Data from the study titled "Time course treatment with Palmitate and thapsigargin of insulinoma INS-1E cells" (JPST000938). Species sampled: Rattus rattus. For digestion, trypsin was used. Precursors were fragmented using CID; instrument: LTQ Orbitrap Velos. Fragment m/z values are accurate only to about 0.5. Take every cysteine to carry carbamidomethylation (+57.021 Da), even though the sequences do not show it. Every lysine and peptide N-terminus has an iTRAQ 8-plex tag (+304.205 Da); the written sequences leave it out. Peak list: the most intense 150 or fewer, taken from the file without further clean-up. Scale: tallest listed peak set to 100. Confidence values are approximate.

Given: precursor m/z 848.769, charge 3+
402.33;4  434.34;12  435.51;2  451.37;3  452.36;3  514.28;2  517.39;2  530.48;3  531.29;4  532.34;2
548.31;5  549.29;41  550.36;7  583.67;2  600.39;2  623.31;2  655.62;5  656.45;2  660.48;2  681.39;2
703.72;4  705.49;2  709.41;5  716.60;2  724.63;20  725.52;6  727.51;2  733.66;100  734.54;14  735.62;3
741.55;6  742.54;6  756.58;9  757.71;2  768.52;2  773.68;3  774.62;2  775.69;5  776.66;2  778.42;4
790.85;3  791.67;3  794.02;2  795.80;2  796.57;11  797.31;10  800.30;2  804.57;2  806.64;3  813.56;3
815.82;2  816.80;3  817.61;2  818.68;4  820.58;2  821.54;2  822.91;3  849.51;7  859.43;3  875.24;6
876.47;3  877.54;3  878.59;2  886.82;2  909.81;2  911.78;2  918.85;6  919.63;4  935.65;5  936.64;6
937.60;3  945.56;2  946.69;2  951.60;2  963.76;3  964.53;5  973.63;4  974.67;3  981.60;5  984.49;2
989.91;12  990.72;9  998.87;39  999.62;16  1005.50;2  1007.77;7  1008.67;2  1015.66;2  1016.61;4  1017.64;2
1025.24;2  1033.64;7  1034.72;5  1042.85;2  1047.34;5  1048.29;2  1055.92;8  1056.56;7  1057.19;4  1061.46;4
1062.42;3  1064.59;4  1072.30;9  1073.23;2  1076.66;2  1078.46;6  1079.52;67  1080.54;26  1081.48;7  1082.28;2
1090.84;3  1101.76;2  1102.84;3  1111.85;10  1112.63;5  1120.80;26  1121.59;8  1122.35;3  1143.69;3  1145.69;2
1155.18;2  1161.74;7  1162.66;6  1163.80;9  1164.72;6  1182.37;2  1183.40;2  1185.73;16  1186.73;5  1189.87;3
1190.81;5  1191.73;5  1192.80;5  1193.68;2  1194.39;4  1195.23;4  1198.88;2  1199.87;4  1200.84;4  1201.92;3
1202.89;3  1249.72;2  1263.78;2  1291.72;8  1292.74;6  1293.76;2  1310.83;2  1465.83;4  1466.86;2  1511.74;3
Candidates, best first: {"EDCSPADKPYIEEARR": "very high"}
Explained intensity: 46%; Backbone bonds with an ion: 10 of 15; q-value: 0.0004; Neutral mass: 2543.285 Da
Ions assigned: y3 402.33, b1 434.34, b1 13C 435.51, b2 549.29, b2 13C 550.36, y5 660.48, a3 681.39, b3 709.41, y9-H2O²⁺ 724.63, y9²⁺ 733.66, b8²⁺ 756.58, y7 936.64, y7 13C 937.60, b6 964.53, y14-H2O²⁺ or y14-NH3²⁺ 989.91, y14²⁺ 998.87, y8 1033.64, y8 13C 1034.72, y15²⁺ 1055.92, b13²⁺ 1072.30, b7 1079.52, b7 13C 1080.54, b15²⁺ 1185.73, y9 1465.83, y9 13C 1466.86, b8 1511.74